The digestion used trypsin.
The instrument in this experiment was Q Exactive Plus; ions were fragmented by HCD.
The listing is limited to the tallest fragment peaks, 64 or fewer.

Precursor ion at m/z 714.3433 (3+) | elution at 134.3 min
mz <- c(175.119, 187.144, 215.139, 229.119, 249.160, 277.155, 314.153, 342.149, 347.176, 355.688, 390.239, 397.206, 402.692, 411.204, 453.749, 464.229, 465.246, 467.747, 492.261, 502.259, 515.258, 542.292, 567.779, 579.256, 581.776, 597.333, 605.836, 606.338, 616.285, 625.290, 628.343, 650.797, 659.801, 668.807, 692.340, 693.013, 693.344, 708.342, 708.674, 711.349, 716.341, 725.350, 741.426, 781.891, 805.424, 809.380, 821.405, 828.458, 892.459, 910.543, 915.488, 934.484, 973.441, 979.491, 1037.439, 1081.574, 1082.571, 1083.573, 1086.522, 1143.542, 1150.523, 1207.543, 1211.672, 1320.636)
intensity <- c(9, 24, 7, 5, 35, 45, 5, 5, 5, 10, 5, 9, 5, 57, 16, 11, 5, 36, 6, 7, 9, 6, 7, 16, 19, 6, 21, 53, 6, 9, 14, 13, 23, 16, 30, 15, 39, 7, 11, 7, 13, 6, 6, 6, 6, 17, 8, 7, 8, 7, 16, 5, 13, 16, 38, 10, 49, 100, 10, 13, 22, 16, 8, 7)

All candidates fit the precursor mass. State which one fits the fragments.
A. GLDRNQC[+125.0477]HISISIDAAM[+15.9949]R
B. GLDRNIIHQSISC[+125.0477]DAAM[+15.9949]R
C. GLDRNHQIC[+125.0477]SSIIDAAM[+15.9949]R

C.

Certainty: very high
Peak labels: [(175.119, "y1 +R"), (464.229, "y4 +AAM[+15.9949]"), (579.256, "y5 +D"), (692.340, "y6 +I"), (805.424, "y7 +I"), (892.459, "y8 +S"), (979.491, "y9 +S"), (1207.543, "y10 +C[+125.0477]"), (1320.636, "y11 +I"), (693.344, "b6"), (347.176, "b6^2"), (821.405, "b7 +Q"), (411.204, "b7^2"), (934.484, "b8 +I"), (467.747, "b8^2"), (581.776, "b9^2 +C[+125.0477]"), (625.290, "b10^2 +S"), (668.807, "b11^2 +S"), (725.350, "b12^2 +I"), (781.891, "b13^2 +I"), (515.258, "y5-CH4SO"), (628.343, "y6-CH4SO"), (741.426, "y7-CH4SO"), (828.458, "y8-CH4SO"), (915.488, "y9-CH4SO"), (1143.542, "y10-CH4SO"), (402.692, "b7-NH3^2"), (616.285, "b10-H2O^2"), (659.801, "b11-H2O^2"), (716.341, "b12-H2O^2"), (693.013, "p-CH4SO^3"), (708.342, "p-H2O^3"), (708.674, "p-NH3^3")]